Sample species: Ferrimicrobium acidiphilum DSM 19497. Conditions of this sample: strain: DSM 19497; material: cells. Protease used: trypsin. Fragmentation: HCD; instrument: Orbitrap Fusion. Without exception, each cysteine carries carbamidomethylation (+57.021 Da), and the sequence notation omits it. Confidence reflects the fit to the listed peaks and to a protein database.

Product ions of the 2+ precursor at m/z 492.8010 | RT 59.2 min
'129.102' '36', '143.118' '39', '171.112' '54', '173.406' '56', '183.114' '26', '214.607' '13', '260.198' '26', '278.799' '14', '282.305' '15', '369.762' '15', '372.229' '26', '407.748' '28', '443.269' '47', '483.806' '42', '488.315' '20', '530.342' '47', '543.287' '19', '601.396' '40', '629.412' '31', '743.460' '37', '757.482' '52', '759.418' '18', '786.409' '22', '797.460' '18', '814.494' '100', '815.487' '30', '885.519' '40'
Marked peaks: 530.342: y_4 | 629.412: y_5 +V | 743.460: y_6 +N | 372.229: y_6++ | 814.494: y_7 +A | 407.748: y_7++ | 885.519: y_8 +A | 443.269: y_8++ | 171.112: b_2 +VA | 129.102: y_1-H2O | 797.460: y_7-NH3 | 143.118: a_2
First choice: VAANVNLRK
Conf.: 0.99
PTMs: none
Chemical formula: C42H77N15O12
Share of listed intensity explained: 55%
Backbone bonds with an ion: 5 of 8
Source protein: ATP synthase subunit c (atpE, A0A0D8FYN3)
Organism: Ferrimicrobium acidiphilum
Measured neutral mass: 983.587 Da
Order not shown by the fragments: N6-K9